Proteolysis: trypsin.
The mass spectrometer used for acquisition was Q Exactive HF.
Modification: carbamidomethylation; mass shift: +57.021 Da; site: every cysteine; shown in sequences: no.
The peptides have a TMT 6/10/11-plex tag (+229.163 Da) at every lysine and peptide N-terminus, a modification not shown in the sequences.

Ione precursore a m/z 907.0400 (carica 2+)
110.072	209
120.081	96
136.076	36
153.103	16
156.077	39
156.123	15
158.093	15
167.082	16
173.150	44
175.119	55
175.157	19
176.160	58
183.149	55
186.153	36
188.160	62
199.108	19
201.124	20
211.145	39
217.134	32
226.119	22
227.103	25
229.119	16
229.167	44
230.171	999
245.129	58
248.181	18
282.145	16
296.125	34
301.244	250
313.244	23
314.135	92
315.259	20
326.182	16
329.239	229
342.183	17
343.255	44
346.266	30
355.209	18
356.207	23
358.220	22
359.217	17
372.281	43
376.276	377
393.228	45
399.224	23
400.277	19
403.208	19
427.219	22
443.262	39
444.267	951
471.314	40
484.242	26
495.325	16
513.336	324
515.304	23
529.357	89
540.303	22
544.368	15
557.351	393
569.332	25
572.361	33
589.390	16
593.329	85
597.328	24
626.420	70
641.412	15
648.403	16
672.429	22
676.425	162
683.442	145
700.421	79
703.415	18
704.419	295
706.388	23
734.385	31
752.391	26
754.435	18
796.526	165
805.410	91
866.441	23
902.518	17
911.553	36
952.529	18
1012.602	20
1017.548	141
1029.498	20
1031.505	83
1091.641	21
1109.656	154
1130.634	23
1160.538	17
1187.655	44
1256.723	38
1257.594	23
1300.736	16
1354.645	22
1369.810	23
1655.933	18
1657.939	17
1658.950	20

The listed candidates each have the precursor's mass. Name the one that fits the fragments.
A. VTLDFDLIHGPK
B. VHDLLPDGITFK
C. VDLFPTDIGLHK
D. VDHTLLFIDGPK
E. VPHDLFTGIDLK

Choice C (VDLFPTDIGLHK). Matches among the b and y ions: 2 for A, 2 for B, 19 for C, 4 for D and 2 for E.

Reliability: confident
Ion assignments:
cleaved tag	230.171
b2	444.267
b3	557.351
y1	376.276
y2	513.336
b4	704.419
a1	301.244
b1	329.239
imm(H)	110.072
y5	796.526
a4	676.425
y8	1109.656
y4	683.442
b7	1017.548
imm(F)	120.081
PTD internal	314.135
a3	529.357
y3	626.420
FP internal	245.129
b9	1187.655
y9	1256.723
y6	911.553
PTD-H2O internal	296.125
FP-CO internal	217.134
PTDIG internal	484.242
PTDIGL internal	597.328
y10	1369.810
b8	1130.634
DIGL internal	399.224
PTDI internal	427.219
y8-H2O	1091.641
DL-CO internal	201.124
y7	1012.602
PT internal	199.108
b6	902.518
y2-H2O	495.325
DL internal	229.119
b10	1300.736